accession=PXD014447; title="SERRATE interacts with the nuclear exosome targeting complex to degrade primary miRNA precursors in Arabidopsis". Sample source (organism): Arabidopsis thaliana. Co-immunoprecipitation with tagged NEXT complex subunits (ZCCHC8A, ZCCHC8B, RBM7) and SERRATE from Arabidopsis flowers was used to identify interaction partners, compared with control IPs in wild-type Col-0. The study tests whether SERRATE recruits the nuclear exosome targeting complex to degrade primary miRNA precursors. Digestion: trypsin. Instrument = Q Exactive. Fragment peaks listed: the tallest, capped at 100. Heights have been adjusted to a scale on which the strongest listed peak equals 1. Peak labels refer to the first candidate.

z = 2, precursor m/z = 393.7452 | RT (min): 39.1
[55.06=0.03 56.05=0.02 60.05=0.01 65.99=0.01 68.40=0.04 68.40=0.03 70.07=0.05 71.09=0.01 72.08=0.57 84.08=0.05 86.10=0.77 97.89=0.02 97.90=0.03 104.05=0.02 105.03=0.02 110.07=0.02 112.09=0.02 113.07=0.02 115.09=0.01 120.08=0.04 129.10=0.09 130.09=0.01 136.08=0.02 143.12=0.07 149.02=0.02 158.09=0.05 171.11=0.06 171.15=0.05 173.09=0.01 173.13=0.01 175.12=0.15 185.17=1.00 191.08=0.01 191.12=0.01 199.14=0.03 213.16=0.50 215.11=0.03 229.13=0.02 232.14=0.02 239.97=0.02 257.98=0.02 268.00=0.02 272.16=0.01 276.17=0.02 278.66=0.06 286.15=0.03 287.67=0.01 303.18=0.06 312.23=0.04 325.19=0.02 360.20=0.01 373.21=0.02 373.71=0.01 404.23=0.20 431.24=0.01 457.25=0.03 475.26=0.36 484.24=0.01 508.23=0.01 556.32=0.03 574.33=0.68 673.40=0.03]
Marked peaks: 175.12 = y1 | 232.14 = y2 | 303.18 = y3 | 404.23 = y4 | 475.26 = y5 | 574.33 = y6 | 287.67 = y6^2 | 673.40 = y7 | 213.16 = b2 | 312.23 = b3 | 158.09 = y1-17 | 215.11 = y2-17 | 286.15 = y3-17 | 457.25 = y5-18 | 229.13 = y5-18^2 | 556.32 = y6-18 | 278.66 = y6-18^2 | 185.17 = a2 | 143.12 = internal VA-28 | 171.11 = internal VA | 171.15 = internal VV-28 | 173.09 = internal AT | 199.14 = internal VV | 272.16 = internal VAT | 72.08 = imm V | 86.10 = imm L/I | 112.09 = imm R-17
Leading candidate: LVVATAGR
How sure: 0.99
PTMs: none
Molecular formula: C34H63N11O10
Monoisotopic mass: 785.4759 Da
Explained intensity: 86%
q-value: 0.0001
Observed mass: 785.476 Da
Stretches of unproven order: none